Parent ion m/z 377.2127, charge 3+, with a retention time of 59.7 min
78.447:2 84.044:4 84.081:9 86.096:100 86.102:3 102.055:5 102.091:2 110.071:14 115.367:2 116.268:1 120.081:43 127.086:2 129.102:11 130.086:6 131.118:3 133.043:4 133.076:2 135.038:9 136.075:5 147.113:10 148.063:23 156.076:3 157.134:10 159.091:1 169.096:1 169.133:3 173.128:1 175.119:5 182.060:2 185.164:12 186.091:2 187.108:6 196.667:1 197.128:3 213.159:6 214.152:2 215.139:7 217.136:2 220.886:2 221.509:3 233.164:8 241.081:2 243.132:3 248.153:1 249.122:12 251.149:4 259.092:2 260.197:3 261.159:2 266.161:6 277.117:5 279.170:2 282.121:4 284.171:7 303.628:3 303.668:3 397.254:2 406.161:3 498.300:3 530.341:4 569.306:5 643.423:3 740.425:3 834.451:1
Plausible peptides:
1. IFEELTLHK: 0.85
PTMs: none; Monoisotopic mass: 1128.6179 Da; Precursor error: -1.4 ppm; Matched intensity: 65%; Species: Homo sapiens; Order not fixed by the main ion series: I1-F2, E4-L5
Fragment ions: L/I immonium 86.096, F immonium 120.081, H immonium 110.071, internal FE-CO 249.122, y1-H2O 129.102, y1 147.113, K-NH3 immonium 84.081, a2 233.164, internal LT 215.139, y2 284.171, y2-H2O 266.161, y1-NH3 130.086, E immonium 102.055, internal FE 277.117, internal LH 251.149, E-H2O immonium 84.044, y4 498.300, internal LT-H2O 197.128, internal FEE 406.161, internal EL 243.132, y6 740.425, y3 397.254, internal EE-H2O 241.081, b2 261.159, internal EE 259.092

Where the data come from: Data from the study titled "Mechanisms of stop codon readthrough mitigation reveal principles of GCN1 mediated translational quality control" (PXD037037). The study covers Caenorhabditis elegans and Homo sapiens. The protein sample was treated with trypsin for digestion. Peptides were fragmented with HCD and the spectra were recorded on Q Exactive HF.